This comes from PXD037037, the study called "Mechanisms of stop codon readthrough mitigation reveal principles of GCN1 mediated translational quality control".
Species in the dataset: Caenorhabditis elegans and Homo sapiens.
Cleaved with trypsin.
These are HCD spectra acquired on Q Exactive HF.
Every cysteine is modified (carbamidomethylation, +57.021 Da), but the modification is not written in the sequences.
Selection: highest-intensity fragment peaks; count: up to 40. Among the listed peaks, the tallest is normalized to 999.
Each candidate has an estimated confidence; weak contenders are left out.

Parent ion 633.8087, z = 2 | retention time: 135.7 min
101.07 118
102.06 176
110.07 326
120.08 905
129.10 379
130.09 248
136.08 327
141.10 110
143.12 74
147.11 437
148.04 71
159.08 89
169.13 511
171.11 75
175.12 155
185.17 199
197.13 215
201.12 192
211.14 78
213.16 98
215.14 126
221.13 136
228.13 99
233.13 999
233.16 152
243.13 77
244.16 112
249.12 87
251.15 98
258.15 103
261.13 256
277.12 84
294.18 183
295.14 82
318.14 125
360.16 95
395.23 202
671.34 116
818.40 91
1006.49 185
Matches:
1) M[+15.9949]LSTFFETFK	0.99
Mass error: +2.1 ppm
Matched intensity: 61%
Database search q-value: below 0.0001
Protein: DUF148 domain-containing protein (CELE_K02F3.9, Q21151)
Residues whose order the peaks leave open: M1-L2, S3-T4, F6-E7
What each peak is: 147.11: y1 +K, 294.18: y2 +F, 395.23: y3 +T, 671.34: y5 +FE, 818.40: y6 +F, 1006.49: y8 +ST, 261.13: b2 +M[+15.9949]L, 129.10: y1-H2O, 130.09: y1-NH3, 197.13: b2-CH4SO, 233.13: a2, 201.12: int(LS), 221.13: int(TF-CO), 249.12: int(TF), 277.12: int(FE), 295.14: int(FF), 102.06: imm. E, 120.08: imm. F